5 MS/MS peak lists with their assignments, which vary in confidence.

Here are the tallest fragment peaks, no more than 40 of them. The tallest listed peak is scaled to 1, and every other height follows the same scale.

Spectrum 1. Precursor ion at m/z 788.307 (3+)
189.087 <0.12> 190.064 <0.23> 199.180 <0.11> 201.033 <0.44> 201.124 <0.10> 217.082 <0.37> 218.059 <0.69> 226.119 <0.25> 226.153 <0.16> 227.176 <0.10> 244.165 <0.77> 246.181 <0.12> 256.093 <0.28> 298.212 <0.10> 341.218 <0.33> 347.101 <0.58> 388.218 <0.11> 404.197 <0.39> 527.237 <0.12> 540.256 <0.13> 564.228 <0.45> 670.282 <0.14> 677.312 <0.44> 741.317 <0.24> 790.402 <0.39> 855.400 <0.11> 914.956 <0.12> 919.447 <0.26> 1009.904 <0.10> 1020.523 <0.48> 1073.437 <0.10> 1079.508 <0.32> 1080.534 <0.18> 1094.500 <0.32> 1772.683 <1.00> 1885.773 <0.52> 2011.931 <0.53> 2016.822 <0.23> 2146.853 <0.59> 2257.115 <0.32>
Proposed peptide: GC[+57.0215]EMIC[+57.0215]YC[+57.0215]NFSELLC[+57.0215]C[+57.0215]PK and a sodium ion in place of a proton (+21.982 Da), position not fixed by the fragments (prob. 0.90)
Source protein: Scrapie-responsive protein 1 (SCRG1, O75711)
Fragment annotation: 190.064 a2; 199.180 internal-LL-CO; 218.059 b2; 226.153 y2-H2O; 227.176 internal-LL; 244.165 y2; 347.101 b3; 404.197 y3; 564.228 y4; 677.312 y5; 790.402 y6; 1073.437 y16(2+); 1772.683 y13; 1885.773 y14; 2016.822 y15

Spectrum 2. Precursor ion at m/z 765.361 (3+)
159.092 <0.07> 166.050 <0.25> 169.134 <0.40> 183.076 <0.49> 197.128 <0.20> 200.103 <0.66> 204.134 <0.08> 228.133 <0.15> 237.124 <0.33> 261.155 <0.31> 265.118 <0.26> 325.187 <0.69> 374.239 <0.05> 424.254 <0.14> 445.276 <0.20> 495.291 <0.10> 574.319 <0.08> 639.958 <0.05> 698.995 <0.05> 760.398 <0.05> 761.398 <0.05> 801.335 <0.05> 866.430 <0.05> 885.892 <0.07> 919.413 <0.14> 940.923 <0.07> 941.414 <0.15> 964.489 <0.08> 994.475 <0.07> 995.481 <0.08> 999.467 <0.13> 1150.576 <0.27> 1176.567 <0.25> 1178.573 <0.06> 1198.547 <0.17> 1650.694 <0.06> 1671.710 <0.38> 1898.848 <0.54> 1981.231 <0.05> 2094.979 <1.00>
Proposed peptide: AQPVQVAEGSEPDGFWEALGGK + a sodium ion in place of a proton (+21.982 Da) (site open) (prob. 0.90)
Source protein: Gelsolin (GSN, P06396)
Fragment annotation: 159.092 Imm-W; 169.134 internal-PV-CO; 183.076 b2-NH3; 197.128 internal-PV; 200.103 b2; 204.134 y2; 228.133 internal-VQ; 261.155 y3; 325.187 internal-QPV; 374.239 y4; 424.254 internal-PVQV; 445.276 y5; 495.291 internal-PVQVA; 574.319 y6; 698.995 y20(3+); 760.398 y7; 885.892 y17(2+); 940.923 y18-H2O(2+); 941.414 y18-NH3(2+); 964.489 y9; 999.467 y19(2+); 1176.567 y11; 1671.710 y16; 1898.848 y18; 2094.979 y20

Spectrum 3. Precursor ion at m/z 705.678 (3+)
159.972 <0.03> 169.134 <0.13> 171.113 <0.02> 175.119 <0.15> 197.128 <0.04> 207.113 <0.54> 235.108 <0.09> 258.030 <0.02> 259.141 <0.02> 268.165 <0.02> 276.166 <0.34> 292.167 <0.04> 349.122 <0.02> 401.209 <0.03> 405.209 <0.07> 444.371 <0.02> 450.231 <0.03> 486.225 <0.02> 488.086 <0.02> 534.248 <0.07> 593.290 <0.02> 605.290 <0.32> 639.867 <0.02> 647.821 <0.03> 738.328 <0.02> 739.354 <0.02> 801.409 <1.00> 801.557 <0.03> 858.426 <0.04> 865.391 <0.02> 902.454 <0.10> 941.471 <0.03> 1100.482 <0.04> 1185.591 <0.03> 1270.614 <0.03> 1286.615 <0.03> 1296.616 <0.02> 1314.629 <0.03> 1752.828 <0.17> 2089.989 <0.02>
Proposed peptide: AYKSELEEQLTPVAEETR with a sodium ion in place of a proton (+21.982 Da) (unlocalised) (prob. 0.90)
Source protein: Apolipoprotein E (APOE, P02649)
Fragment annotation: 169.134 internal-PV-CO; 171.113 internal-VA; 175.119 y1; 197.128 internal-PV; 207.113 a2; 235.108 b2; 259.141 y2-NH3; 268.165 internal-PVA; 276.166 y2; 292.167 internal-YK; 401.209 y7(2+); 405.209 y3; 450.231 b4; 534.248 y4; 605.290 y5; 647.821 y11(2+); 801.409 y7; 902.454 y8; 1100.482 b9; 1286.615 a11; 1296.616 b11-H2O; 1314.629 b11; 1752.828 y15

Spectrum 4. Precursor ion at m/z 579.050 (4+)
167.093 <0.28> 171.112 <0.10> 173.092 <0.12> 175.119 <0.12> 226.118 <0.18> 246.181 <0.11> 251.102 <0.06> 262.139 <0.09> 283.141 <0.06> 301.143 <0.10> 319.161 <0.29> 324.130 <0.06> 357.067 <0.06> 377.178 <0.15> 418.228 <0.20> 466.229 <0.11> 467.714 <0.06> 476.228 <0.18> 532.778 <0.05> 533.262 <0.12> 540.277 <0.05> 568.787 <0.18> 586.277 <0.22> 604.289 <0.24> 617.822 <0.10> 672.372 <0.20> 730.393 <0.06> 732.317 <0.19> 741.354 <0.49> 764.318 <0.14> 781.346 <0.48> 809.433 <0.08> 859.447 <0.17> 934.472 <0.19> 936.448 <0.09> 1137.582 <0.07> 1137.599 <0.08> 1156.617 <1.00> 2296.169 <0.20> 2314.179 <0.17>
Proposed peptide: [+57.0215]-KAEEEHLGILGPQLHADVGDK (prob. 0.40) / KAEEEH[+57.0215]LGILGPQLHADVGDK (prob. 0.15) / K[+57.0215]AEEEHLGILGPQLHADVGDK (prob. 0.10)
Fragment annotation (top candidate): 171.112 internal-LG; 226.118 internal-PQ; 262.139 y2; 283.141 internal-GPQ; 319.161 y3; 324.130 internal-HAD; 418.228 y4; 467.714 b8-NH3(2+); 476.228 b8(2+); 532.778 b9(2+); 533.262 y5; 540.277 y10(2+); 568.787 y11(2+); 586.277 y6-H2O; 604.289 y6; 617.822 b11(2+); 741.354 y7; 764.318 b6-NH3; 781.346 b6

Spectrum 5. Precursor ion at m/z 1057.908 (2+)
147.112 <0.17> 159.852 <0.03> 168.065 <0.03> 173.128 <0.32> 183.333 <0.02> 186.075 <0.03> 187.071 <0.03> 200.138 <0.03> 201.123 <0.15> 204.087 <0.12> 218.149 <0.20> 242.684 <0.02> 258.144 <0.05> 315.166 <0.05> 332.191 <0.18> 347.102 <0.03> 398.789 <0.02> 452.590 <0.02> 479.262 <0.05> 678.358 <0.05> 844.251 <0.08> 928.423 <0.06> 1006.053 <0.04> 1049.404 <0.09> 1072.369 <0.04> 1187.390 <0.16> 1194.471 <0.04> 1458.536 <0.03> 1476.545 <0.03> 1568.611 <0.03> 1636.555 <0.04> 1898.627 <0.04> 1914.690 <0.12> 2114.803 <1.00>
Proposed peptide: SLGEC[+57.0215]C[+57.0215]DVEDSTTC[+57.0215]FNAK with a sodium ion in place of a proton (+21.982 Da); the site is not settled (prob. 0.90)
Source protein: Vitamin D-binding protein (GC, P02774)
Fragment annotation: 147.112 y1; 173.128 a2; 187.071 internal-GE; 200.138 y2-H2O; 201.123 b2; 218.149 y2; 258.144 b3; 315.166 y3-NH3; 332.191 y3; 347.102 internal-GEC[+57.0215]; 479.262 y4; 928.423 y8; 1049.404 precursor-NH3(2+); 1072.369 b9; 1187.390 b10; 1194.471 y10; 1568.611 y13; 1636.555 b14; 1914.690 y16; 2114.803 precursor

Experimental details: The specimen is from Homo sapiens. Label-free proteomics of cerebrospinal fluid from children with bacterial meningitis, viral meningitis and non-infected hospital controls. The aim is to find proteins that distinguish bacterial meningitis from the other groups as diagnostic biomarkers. The peptides result from digestion with trypsin. The experiment used Q Exactive as its mass spectrometer. The software merged each recognised isotope cluster into one peak at charge 1.